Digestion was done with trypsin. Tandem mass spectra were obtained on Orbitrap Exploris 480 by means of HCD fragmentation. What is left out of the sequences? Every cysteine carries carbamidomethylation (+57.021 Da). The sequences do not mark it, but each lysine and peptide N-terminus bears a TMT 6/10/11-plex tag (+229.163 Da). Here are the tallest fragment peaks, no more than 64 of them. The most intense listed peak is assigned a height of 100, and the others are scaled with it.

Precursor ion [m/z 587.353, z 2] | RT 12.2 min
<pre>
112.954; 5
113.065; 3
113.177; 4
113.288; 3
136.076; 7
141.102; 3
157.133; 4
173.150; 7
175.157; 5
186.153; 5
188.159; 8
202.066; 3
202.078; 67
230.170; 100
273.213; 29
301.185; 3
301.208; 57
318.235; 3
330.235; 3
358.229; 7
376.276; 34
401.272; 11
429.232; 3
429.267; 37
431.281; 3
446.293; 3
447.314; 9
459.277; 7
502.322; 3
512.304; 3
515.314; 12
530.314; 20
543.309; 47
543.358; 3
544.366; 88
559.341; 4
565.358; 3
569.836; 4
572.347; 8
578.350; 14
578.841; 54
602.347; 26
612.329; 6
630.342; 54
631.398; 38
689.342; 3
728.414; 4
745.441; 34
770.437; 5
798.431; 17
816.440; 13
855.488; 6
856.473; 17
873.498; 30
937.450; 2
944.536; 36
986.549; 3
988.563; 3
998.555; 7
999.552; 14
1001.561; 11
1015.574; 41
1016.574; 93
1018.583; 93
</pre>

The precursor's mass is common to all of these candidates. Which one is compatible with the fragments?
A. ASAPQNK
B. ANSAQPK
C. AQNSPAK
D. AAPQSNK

Option C.

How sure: 0.99
Explained peaks:
| m/z | ion |
|---|---|
| 230.170 | intact tag |
| 544.366 | y3 |
| 301.208 | b1 |
| 630.342 | b4 |
| 578.841 | precursor-NH3²⁺ |
| 543.309 | b3 |
| 631.398 | y4 |
| 429.267 | b2 |
| 745.441 | y5 |
| 376.276 | y1 |
| 873.498 | y6 |
| 273.213 | a1 |
| 602.347 | a4 |
| 798.431 | b6 |
| 856.473 | y6-NH3 |
| 578.350 | precursor-H2O²⁺ |
| 515.314 | a3 |
| 401.272 | a2 |
| 447.314 | y2 |
| 612.329 | b4-H2O |
| 855.488 | y6-H2O |
| 770.437 | a6 |
| 728.414 | y5-NH3 |